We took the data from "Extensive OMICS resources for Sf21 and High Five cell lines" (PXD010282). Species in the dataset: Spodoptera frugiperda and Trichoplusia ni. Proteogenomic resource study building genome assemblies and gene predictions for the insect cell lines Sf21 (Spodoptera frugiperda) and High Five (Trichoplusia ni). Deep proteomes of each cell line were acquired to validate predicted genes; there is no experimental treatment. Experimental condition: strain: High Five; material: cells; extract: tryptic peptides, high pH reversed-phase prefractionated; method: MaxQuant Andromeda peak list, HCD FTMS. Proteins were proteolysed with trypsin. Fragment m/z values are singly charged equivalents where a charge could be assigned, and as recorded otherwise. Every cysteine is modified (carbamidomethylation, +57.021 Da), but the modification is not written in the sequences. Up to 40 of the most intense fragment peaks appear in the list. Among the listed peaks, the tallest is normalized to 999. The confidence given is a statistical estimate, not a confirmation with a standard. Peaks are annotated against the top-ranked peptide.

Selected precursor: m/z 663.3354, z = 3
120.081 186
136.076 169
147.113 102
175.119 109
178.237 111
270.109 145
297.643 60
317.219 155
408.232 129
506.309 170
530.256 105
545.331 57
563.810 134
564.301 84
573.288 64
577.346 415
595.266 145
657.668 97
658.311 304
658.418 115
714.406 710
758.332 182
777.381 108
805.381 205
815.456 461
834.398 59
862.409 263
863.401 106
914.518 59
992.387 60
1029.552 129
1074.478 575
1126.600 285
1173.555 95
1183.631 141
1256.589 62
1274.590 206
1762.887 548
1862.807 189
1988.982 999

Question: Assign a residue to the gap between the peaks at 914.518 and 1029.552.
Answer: Spacing 115.034 -> aspartate (D), residue mass 115.027.

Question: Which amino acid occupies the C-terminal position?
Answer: Arginine, i.e. R.

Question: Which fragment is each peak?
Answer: y1 +R 175.12, y4 +FLA 506.31, y5 +A 577.35, y6 +H 714.41, y7 +T 815.46, y7(2+) 408.23, y8 +V 914.52, y9 +D 1029.55, y10 +P 1126.60, y10(2+) 563.81, y11 +G 1183.63, b5 530.26, b6 +Q 658.31, b7 +F 805.38, b8 +G 862.41, b10 +PD 1074.48, b11 +V 1173.56, b12 +T 1274.59, b12-H2O 1256.59, b16-NH3(2+) 863.40, a7 777.38, precursor-NH3(3+) 657.67, internal-GPD 270.11, imm. F 120.08

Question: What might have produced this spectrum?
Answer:
1. RGVGCQFGPDVTHAFLAR, probability 99%

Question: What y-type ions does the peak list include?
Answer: y1, y4, y5, y6, y7, y8, y9, y10 and y11.

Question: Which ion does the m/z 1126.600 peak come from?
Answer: You are looking at y10 at m/z 1126.600, which corresponds to the last 10 residues (PDVTHAFLAR), charge 1+.